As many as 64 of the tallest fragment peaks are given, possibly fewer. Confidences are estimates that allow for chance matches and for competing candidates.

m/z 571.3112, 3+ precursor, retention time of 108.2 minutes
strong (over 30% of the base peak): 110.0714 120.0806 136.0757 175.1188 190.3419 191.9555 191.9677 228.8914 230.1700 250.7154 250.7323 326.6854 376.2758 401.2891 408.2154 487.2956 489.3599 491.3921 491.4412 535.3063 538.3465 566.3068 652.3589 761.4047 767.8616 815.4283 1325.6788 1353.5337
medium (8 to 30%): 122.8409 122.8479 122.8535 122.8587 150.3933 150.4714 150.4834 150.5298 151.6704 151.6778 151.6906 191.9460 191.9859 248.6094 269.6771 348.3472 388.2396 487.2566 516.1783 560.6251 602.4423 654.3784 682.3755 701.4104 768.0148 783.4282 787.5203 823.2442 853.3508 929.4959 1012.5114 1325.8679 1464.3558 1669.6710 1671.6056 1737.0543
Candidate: [TMT6plex]-ASFFTNNYHLLR (prob. 99%)
PTMs: a TMT 6/10/11-plex tag on the N-terminus | Calculated mass: 1710.9045 Da | Precursor mass error: +4.3 ppm | Share of listed intensity explained: 27% | Backbone bonds with an ion: 8 of 11 | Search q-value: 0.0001
Annotation: 120.0806 [immonium F]; 136.0757 [immonium Y]; 538.3465 [y4]; 110.0714 [immonium H]; 535.3063 [b3]; 175.1188 [y1]; 230.1700 [intact tag]; 401.2891 [y3]; 783.4282 [b5]; 682.3755 [b4]; 701.4104 [y5]; 654.3784 [a4]; 929.4959 [y7]; 269.6771 [y4^2]; 388.2396 [b2]

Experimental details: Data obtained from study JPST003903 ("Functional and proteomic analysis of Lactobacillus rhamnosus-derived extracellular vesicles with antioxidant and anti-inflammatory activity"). Sample species: Lacticaseibacillus rhamnosus. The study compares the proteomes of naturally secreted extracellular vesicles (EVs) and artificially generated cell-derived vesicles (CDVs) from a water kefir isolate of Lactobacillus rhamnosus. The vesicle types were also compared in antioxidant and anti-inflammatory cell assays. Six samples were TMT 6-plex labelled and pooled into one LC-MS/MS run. Conditions of this sample: strain: BS-Pro-8 (KCTC 15876BP); material: bacterial vesicles (extracellular vesicles and cell-derived vesicles, pooled); method: TMT 6-plex, nano-LC C18, Orbitrap Exploris 480; tmt channels: extracellular vesicles and cell-derived vesicles. The peptides come from proteins digested with trypsin. The fragments were produced by HCD.